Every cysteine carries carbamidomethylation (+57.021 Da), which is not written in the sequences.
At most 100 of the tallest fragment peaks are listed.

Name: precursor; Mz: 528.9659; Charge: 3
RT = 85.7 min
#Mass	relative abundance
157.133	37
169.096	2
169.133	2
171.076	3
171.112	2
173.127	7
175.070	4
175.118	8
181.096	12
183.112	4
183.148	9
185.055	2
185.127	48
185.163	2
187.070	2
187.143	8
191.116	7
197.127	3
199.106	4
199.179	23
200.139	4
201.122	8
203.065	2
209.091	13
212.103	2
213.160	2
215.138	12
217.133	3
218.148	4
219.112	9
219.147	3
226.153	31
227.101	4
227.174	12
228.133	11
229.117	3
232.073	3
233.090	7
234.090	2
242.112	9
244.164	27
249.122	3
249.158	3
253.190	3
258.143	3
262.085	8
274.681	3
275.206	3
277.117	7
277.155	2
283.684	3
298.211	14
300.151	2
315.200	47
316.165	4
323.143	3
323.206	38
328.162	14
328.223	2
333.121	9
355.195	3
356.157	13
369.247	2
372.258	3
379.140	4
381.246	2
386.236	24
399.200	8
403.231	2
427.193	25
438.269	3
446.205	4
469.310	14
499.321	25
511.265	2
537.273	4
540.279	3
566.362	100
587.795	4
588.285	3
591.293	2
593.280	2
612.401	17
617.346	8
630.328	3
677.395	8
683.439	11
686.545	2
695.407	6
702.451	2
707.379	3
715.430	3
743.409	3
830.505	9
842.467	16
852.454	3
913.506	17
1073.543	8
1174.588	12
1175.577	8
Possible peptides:
1. IAILTCPFEAPKPK [0.99]
Formula: C74H121N17O19S | Mass error: +0.8 ppm | Bond coverage: 8 of 13 | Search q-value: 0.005 | Precursor neutral mass: 1583.876 Da | Residues the ladder does not order: I1-A2, P7-A10, P13-K14
Peaks accounted for:
ion	m/z
a(2)	157.13
b(2)	185.13
y(2)-H2O	226.15
y(2)	244.16
b(3)	298.21
PKP internal	323.21
ILT internal	328.22
y(3)	372.26
y(4)	469.31
y(9) 2+	537.27
y(10) 2+	587.80
y(8)	913.51
y(9)	1073.54
y(10)	1174.59

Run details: Protease used: trypsin. The spectra were recorded on Q Exactive.